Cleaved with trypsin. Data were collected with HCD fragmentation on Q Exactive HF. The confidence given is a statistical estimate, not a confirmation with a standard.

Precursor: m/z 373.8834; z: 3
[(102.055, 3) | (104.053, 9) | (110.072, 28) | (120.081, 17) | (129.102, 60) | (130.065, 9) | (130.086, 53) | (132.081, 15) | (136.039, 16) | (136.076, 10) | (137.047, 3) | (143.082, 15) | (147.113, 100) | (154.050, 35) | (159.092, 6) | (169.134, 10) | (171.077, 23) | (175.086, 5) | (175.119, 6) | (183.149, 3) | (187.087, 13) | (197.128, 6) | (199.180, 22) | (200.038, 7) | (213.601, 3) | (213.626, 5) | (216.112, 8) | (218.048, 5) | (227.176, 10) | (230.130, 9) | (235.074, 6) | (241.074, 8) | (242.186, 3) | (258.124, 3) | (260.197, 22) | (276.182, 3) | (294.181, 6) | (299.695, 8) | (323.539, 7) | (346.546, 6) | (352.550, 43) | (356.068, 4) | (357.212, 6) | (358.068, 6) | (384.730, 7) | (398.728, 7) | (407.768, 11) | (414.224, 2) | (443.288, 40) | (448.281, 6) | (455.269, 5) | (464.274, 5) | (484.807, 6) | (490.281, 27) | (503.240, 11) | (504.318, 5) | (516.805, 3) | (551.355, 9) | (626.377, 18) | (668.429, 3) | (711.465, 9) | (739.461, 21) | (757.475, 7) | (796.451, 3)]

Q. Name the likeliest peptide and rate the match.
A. SM[Oxidation]AWRVLLK
Probability: 99%

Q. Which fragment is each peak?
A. {"104.05": "immonium M", "129.10": "y1-H2O", "130.09": "y1-NH3", "147.11": "y1", "159.09": "immonium W", "171.08": "b2-CH4SO", "235.07": "b2", "242.19": "y2-H2O", "260.20": "y2", "352.55": "p-CH4SO 3+", "407.77": "y6 2+", "414.22": "int(AWR)", "443.29": "y7 2+", "484.81": "y8-CH4SO 2+", "516.81": "y8 2+", "796.45": "b7-CH4SO"}

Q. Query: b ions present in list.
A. b2.

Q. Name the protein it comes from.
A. Cytoplasmic dynein 1 heavy chain 1 (Dync1h1, Q9JHU4), residues 2229 to 2237.

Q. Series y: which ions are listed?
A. y1, y2, y6, y7 and y8.

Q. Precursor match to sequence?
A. A theoretical m/z of 373.8830 puts the error at +1.2 ppm.